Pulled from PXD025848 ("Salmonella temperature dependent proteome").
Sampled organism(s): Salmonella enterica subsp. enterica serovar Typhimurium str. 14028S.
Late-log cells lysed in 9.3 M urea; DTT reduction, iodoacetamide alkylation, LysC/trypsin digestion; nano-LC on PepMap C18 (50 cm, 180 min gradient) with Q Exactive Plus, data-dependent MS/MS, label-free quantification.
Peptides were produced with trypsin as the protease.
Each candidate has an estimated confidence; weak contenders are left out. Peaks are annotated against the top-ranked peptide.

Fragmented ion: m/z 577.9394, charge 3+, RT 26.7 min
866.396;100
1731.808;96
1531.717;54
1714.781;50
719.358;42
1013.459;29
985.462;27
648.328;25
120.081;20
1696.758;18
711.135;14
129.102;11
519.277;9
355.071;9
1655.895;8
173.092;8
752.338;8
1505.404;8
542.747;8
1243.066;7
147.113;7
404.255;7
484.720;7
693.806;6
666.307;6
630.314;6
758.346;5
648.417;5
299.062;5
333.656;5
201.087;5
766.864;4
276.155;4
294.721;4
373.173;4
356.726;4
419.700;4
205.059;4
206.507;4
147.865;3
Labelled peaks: y1 +K 147.113, y2 +E 276.155, y3 +K 404.255, y4 +D 519.277, y5 +E 648.328, y6 +A 719.358, y14 1531.717, b2 +AE 201.087, b8 752.338, b9 +N 866.396, b10 +F 1013.459, b11^2 +A 542.747, y1-H2O 129.102, y5-H2O 630.314, a2 173.092, a10 985.462, precursor 1731.808, int EDK 373.173, Imm-F 120.081
Top candidate: AEHRGGSGNFAEDKEK
Estimated confidence: 99%
Formula: C71H110N24O27 | Theoretical neutral mass: 1730.7972 Da | Matched intensity: 72% | Cleavages seen: 9 of 15 | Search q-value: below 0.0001